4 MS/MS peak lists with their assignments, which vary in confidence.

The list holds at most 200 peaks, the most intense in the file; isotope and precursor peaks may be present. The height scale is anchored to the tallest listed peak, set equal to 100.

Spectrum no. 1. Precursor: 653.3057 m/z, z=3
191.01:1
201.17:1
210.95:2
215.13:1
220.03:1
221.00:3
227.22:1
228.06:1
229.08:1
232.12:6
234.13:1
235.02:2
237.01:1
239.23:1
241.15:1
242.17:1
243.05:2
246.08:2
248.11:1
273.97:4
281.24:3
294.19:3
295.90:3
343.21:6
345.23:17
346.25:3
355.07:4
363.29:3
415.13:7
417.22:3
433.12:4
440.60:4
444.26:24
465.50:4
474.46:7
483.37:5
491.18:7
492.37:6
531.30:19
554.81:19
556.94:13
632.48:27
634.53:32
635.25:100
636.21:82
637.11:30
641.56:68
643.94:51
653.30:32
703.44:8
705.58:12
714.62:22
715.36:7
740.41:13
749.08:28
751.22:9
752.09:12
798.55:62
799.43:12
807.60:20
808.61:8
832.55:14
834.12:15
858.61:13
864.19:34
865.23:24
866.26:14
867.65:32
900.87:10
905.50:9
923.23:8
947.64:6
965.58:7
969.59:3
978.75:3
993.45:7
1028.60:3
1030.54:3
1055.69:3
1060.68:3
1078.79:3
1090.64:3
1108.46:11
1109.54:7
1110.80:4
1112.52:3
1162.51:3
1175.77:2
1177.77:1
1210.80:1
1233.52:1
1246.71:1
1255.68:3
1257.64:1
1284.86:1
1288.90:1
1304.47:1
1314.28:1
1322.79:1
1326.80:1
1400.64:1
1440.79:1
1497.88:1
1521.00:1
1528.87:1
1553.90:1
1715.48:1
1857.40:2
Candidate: C(+71.04)VGSAEDM(+15.99)IDFATSVLGR
Confidence: speculative
Precursor neutral mass: 1956.895 Da
Annotated peaks:
ion	m/z
y2+	232.12
a2+	246.08
b2+	273.97
y3+	345.23
y4+	444.26
y9++	483.37
y5+	531.30
b10++	554.81
y6+	632.48
y7+	703.44
b13-H2O++	705.58
b13++	714.62
b7-H2O+	715.36
b14-H2O++	749.08
b15-H2O++	798.55
b15++	807.60
y8-H2O+	832.55
y16-H2O++	834.12
b16++	864.19
y9+	965.58
b9+	993.45
b10+	1108.46
b10+ 13C	1109.54
b11+	1255.68

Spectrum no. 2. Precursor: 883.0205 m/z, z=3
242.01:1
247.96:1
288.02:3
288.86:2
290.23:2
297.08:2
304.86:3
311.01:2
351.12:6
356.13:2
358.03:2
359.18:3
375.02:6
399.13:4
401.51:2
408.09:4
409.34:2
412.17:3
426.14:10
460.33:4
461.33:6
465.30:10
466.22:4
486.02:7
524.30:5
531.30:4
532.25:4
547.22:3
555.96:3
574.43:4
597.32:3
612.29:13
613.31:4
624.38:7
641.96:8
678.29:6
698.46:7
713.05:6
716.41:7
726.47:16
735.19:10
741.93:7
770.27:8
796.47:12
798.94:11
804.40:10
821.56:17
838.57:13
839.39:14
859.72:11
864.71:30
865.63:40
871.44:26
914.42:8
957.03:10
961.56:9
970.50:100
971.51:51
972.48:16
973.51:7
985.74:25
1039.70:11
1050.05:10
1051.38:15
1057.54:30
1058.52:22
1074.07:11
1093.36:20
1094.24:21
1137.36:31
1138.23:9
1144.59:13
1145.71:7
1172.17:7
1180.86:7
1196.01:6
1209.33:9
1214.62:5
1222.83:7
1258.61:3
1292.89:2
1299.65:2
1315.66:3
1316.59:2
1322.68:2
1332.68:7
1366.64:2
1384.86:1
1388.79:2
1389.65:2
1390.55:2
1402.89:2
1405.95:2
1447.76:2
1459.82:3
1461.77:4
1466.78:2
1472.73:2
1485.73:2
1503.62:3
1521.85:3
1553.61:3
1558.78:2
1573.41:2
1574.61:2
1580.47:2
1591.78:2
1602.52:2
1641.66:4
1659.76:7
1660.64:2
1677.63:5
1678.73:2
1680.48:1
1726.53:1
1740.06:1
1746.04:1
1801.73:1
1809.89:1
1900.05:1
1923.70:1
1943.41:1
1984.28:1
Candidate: DDGSSSEGSQTDGSGNSSPFNFNFGK and a sodium ion in place of a proton (+21.982 Da), position not fixed by the fragments
Confidence: good
Precursor neutral mass: 2646.040 Da
Annotated peaks:
ion	m/z
b3+	288.02
y3+	351.12
b4+	375.02
y4+	465.30
y4+ 13C	466.22
y5+	612.29
y5+ 13C	613.31
b7+	678.29
y6+	726.47
b8+	735.19
y15++	798.94
b18++	839.39
y18++	957.03
b20++	961.56
y8+	970.50
y8+ 13C	971.51
y19++	985.74
y20++	1050.05
b11+	1051.38
y9+	1057.54
y9+ 13C	1058.52
y21++	1093.36
y22++	1137.36
y10+	1144.59
y10+ 13C	1145.71
y24++	1209.33
y11+	1258.61
y12+	1315.66
y12+ 13C	1316.59
y14+	1459.82
b16+	1503.62
b18+	1677.63
b18+ 13C	1678.73

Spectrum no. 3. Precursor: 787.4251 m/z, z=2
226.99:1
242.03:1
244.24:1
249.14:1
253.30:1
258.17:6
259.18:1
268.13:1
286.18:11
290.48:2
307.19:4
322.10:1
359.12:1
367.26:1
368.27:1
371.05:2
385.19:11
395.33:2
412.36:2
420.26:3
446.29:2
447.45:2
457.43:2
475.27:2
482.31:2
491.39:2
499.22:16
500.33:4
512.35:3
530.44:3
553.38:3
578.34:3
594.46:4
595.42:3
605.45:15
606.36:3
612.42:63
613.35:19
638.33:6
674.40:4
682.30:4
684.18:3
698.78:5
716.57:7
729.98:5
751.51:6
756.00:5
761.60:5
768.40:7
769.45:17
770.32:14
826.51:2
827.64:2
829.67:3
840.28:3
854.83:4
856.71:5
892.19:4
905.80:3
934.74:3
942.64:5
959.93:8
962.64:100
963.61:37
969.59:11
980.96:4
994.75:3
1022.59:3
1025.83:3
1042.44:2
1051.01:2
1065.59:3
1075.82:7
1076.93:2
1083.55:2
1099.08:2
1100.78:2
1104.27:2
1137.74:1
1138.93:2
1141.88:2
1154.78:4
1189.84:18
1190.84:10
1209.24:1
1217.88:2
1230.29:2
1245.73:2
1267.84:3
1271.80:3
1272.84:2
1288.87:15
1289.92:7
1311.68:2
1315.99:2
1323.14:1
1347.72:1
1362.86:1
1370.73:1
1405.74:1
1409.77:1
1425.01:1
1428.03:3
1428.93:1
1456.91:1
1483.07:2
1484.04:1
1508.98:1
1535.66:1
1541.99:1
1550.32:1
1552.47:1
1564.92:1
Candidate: (+57.02)-DIVNLPFINAIC(+57.02)K
Confidence: tentative
Next best: D(+57.02)IVNLPFINAIC(+57.02)K (speculative)
Precursor neutral mass: 1572.836 Da
Annotated peaks, assuming the first:
ion	m/z
a2+	258.17
b2+	286.18
y2+	307.19
b3+	385.19
y3+	420.26
b4-NH3+	482.31
y4+	491.39
b4+	499.22
b4+ 13C	500.33
b5-H2O+	594.46
y5+	605.45
y5+ 13C	606.36
b5+	612.42
b5+ 13C	613.35
b7+	856.71
y8+	962.64
y8+ 13C	963.61
b8+	969.59
b9-H2O+	1065.59
y9+	1075.82
y9+ 13C	1076.93
b9+	1083.55
b10+	1154.78
y10+	1189.84
y10+ 13C	1190.84
b11+	1267.84
y11-NH3+	1271.80
y11-NH3+ 13C	1272.84
y11+	1288.87
y11+ 13C	1289.92

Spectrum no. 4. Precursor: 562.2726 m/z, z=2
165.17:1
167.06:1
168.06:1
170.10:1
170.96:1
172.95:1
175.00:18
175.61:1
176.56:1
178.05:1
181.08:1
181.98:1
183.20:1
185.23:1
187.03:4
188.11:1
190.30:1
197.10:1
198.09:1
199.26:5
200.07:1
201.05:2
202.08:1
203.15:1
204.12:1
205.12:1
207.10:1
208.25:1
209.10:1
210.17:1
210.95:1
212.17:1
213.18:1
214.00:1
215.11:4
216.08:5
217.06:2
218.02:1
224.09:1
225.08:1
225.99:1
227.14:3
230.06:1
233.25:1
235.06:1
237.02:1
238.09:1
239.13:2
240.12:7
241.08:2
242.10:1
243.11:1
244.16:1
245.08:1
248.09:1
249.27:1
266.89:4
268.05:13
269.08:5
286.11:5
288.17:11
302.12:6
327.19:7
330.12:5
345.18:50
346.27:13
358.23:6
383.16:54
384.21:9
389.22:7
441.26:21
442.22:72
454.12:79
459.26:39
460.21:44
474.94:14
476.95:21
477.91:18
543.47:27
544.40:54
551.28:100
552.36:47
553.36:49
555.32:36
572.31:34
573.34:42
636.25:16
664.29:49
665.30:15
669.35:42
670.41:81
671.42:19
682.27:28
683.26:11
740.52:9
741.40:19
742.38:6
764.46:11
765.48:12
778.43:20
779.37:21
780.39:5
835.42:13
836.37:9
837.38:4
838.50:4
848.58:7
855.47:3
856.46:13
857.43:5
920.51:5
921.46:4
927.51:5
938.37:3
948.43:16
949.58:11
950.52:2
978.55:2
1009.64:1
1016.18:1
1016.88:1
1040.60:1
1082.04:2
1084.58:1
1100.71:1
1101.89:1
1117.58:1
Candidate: EGDSYIINGR
Confidence: good
Next best: DGDGYRINGR as its M+1 isotope (speculative)
Precursor neutral mass: 1122.531 Da
Annotated peaks, assuming the first:
ion	m/z
y1+	175.00
b2+	187.03
y2-NH3+	215.11
b3+	302.12
b4+	389.22
y4-H2O+	441.26
y4+	459.26
p-H2O++	553.36
y5+	572.31
b7+	778.43
y8-NH3+	920.51

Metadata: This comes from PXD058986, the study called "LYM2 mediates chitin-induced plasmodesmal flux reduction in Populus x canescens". The biological source of the sample is Populus tremula x Populus alba. The protease here was trypsin. The spectra were recorded on LTQ Orbitrap Velos. Fragment masses are of low resolution, good to about 0.5 m/z.